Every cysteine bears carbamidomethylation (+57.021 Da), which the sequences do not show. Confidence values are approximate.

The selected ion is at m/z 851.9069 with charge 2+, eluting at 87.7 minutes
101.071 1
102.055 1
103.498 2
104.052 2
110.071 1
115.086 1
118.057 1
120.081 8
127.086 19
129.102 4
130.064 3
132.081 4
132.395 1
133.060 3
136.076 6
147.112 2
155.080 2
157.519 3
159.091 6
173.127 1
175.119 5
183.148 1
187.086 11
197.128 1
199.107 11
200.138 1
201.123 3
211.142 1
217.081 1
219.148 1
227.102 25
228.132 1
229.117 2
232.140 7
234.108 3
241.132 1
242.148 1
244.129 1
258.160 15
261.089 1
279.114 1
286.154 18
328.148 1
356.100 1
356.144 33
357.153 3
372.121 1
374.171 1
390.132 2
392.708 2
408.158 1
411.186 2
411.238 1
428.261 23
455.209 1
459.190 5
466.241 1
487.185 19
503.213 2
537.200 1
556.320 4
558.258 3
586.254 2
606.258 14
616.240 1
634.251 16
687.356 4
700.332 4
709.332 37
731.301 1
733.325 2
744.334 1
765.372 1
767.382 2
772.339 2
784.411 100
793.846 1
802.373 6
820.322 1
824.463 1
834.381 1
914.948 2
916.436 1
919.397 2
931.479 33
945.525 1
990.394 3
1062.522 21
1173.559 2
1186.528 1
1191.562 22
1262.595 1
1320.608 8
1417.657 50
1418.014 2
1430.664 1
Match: VWPEEMFPMQPVGR
Assignment confidence: near certain, 99%
Molecular formula: C78H115N19O20S2
Explained intensity: 78%
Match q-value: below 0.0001
Residues the ladder does not order: P11-V12
Explained peaks: 175.119 y1+, 232.140 y2+, 428.261 y4+, 556.320 y5+, 687.356 y6+, 784.411 y7+, 392.708 y7++, 931.479 y8+, 466.241 y8++, 1062.522 y9+, 1191.562 y10+, 1320.608 y11+, 1417.657 y12+, 709.332 y12++, 802.373 y13++, 286.154 b2+, 772.339 b6+, 919.397 b7+, 411.238 y4-NH3+, 767.382 y7-NH3+, 1173.559 y10-H2O+, 700.332 y12-H2O++, 258.160 a2+, 744.334 a6+, 197.128 internal-PV, 199.107 internal-PE-CO, 227.102 internal-PE, 261.089 internal-EM, 279.114 internal-MF, 356.144 internal-PEE, 372.121 internal-EEM-H2O, 390.132 internal-EEM, 408.158 internal-EMF, 487.185 internal-PEEM, 537.200 internal-EEMF, 634.251 internal-PEEMF, 731.301 internal-PEEMFP, 101.071 Q immonium, 102.055 E immonium, 104.052 M immonium, 120.081 F immonium, 159.091 W immonium

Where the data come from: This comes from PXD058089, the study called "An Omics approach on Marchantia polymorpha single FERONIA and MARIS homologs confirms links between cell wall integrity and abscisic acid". The sample is from Marchantia polymorpha. Recorded for this sample: run type: fraction series; material: thallus with rhizoids; pooled conditions: Tak-1, Tak-2, Mpfer-1, Mpmri-1; extract: strong cation exchange fractionation; fraction: SCX fraction 8. Proteins were cut into peptides with trypsin. Peptides were fragmented with HCD and the spectra were recorded on Q Exactive Plus.